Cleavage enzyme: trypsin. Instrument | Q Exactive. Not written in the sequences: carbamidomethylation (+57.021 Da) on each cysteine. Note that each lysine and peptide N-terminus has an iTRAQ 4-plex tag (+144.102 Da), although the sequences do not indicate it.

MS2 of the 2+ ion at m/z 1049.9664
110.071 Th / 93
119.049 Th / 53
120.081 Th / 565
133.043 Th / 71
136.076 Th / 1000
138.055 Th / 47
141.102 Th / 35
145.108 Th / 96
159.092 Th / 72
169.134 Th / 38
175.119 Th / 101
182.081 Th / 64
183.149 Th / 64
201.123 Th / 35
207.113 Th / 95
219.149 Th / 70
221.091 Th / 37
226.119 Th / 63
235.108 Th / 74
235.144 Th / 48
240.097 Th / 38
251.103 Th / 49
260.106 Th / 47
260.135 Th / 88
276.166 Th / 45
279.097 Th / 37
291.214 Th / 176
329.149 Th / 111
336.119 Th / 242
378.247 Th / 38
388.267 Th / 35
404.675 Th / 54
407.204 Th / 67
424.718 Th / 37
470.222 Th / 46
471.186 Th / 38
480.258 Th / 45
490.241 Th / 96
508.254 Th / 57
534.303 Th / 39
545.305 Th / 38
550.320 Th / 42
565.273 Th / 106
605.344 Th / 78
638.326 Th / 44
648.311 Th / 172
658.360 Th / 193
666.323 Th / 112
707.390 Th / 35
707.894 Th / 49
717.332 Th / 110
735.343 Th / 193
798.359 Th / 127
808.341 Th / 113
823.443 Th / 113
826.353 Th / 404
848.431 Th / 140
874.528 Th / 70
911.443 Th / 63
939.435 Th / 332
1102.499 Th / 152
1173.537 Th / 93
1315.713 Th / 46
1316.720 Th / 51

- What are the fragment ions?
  [(120.081, "immonium F"), (133.043, "immonium C(cam)"), (136.076, "immonium Y"), (145.108, "cleaved tag"), (182.081, "y1"), (207.113, "internal YA-CO"), (221.091, "internal YG"), (235.108, "internal YA"), (251.103, "internal DY-CO"), (260.135, "b1"), (279.097, "internal DY"), (329.149, "y2"), (336.119, "internal YGD"), (407.204, "b2"), (480.258, "a3"), (490.241, "b3-H2O"), (508.254, "b3"), (565.273, "b4"), (638.326, "a5"), (648.311, "b5-H2O"), (666.323, "b5"), (798.359, "a6"), (808.341, "b6-H2O"), (826.353, "b6"), (911.443, "a7"), (939.435, "b7"), (1102.499, "b8"), (1173.537, "b9")]

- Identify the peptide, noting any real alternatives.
  DFTGTCIYAYGDYVFY (99%)